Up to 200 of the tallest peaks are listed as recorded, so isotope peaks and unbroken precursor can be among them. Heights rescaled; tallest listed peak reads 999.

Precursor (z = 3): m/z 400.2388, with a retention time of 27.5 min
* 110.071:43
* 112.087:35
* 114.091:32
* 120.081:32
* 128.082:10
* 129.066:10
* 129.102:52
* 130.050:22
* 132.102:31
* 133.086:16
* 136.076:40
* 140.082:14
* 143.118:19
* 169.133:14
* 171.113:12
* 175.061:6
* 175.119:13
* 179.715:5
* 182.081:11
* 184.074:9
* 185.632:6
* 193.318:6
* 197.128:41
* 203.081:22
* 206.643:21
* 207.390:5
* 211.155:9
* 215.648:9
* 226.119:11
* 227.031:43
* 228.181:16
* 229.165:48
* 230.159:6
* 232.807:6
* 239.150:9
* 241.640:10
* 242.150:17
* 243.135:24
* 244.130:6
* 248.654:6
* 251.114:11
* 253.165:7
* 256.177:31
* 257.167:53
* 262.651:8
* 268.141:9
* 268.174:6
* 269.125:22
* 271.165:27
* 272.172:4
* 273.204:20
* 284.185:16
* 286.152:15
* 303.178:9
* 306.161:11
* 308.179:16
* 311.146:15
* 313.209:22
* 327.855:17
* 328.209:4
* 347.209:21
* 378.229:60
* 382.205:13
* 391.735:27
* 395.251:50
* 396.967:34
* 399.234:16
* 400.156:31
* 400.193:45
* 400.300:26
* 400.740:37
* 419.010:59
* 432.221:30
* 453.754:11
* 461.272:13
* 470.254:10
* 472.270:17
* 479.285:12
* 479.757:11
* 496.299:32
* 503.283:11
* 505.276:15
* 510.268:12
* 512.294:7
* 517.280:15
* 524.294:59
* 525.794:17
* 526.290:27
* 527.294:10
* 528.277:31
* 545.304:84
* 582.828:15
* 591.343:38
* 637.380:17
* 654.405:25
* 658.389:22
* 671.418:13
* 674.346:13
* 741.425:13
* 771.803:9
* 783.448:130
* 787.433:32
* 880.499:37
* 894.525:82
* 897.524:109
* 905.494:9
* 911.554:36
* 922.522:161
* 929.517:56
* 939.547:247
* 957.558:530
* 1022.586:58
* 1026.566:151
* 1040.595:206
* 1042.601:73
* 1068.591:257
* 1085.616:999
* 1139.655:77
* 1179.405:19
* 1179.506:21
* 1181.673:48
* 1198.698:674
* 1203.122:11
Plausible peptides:
- RVRELERQL	0.99
Mods: none
Theoretical neutral mass: 1197.6942 Da
Matched intensity: 33%
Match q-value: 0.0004
Observed mass: 1197.695 Da
Stretches of unproven order: none
Fragment ions:
112.087	immonium R-NH3
114.091	y1-H2O
120.081	b2-NH3^2+
132.102	y1
206.643	b3^2+
228.181	a2
239.150	b2-NH3
242.150	y2-H2O
243.135	y2-NH3
256.177	b2
262.651	b4-NH3^2+
271.165	b4^2+
395.251	b3-NH3
399.234	int REL
461.272	b7-H2O^2+
472.270	y7^2+
524.294	b4-NH3
525.794	b8-NH3^2+
527.294	y4-H2O
528.277	y4-NH3
545.304	y4
637.380	b5-NH3
654.405	b5
658.389	y5
783.448	b6
787.433	y6
911.554	a7
922.522	b7-NH3
939.547	b7
1042.601	y8
1198.698	p

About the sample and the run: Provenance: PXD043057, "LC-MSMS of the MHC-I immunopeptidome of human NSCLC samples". The sample is from Homo sapiens. Conditions of this sample: material: lung tumor tissue; clinical group: non-small cell lung carcinoma; extract: MHC class I immunoprecipitation (W6/32), eluted peptides. The peptides were measured without protease digestion. MS/MS acquired on orbitrap.